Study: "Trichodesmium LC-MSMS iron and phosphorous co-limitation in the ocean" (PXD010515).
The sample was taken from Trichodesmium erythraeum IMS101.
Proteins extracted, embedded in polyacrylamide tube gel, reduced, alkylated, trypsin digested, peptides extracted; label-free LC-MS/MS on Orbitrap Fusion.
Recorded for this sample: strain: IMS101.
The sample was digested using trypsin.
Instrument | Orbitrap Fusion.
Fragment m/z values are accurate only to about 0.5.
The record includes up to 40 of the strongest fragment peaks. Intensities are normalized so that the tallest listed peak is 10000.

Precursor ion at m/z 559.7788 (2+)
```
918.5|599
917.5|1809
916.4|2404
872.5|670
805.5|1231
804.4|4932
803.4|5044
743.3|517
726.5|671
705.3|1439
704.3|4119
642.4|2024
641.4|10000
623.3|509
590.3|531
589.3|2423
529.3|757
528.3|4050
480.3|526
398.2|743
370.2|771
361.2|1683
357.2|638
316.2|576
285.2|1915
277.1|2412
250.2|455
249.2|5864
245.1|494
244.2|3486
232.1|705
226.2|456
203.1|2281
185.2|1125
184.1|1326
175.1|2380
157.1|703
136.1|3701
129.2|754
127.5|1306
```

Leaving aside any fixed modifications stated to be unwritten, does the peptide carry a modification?
Nope.

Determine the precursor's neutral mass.
Result 1117.543 Da; calc: (m/z − 1.00728) × 2.

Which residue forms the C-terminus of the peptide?
R, arginine.

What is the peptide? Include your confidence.
AMIVDLDEGR
Assignment confidence: secure, 99%

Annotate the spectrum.
157.1 [y(1)-H2O] | 175.1 [y(1) or a(2)] | 203.1 [b(2)] | 232.1 [y(2)] | 316.2 [b(3)] | 361.2 [y(3)] | 398.2 [b(4)-NH3] | 589.3 [y(5)] | 590.3 [y(5)+i] | 704.3 [y(6)] | 705.3 [y(6)+i] | 803.4 [y(7)] | 916.4 [y(8)] | 917.5 [y(8)+i]

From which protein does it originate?
SSU ribosomal protein S1P (Tery_2502, Q111W5), residues 252 to 261.

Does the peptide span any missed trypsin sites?
None were missed.

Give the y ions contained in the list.
y2, y3, y5, y6, y7 and y8.

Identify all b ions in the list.
b2 and b3.